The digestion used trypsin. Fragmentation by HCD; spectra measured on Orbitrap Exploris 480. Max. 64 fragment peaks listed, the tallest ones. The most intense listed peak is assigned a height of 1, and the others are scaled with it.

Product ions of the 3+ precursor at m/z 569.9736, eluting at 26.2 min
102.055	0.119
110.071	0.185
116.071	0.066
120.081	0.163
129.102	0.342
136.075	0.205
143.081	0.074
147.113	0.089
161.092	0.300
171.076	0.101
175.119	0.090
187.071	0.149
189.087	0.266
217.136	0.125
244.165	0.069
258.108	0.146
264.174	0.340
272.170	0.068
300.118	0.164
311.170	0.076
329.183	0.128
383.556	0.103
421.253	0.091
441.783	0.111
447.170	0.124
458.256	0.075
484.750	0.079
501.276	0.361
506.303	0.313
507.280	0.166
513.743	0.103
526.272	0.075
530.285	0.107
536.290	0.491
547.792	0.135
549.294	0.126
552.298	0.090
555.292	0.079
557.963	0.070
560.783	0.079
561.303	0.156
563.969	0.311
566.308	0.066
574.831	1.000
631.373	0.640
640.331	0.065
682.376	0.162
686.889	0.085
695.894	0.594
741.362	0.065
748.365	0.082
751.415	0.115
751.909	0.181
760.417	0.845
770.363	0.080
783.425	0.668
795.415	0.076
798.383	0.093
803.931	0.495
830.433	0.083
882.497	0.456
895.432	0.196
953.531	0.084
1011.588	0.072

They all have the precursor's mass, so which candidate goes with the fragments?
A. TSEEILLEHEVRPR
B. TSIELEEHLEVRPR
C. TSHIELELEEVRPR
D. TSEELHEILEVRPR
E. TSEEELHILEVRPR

TSEELHEILEVRPR, option D.

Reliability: confident, 99%
Fragment ions: 102.06: immonium E, 110.07: immonium H, 161.09: a2+, 171.08: b2-H2O+, 175.12: y1+, 189.09: b2+, 264.17: y4++, 272.17: y2+, 300.12: b3-H2O+, 441.78: y7++, 447.17: b4+, 506.30: y8++, 507.28: y12+++, 536.29: y13+++, 563.97: parent-H2O+++, 574.83: y9++, 631.37: y10++, 686.89: y11-H2O++, 695.89: y11++, 751.42: y12-H2O++, 751.91: y12-NH3++, 760.42: y12++, 795.42: y13-NH3++, 803.93: y13++, 1011.59: y8+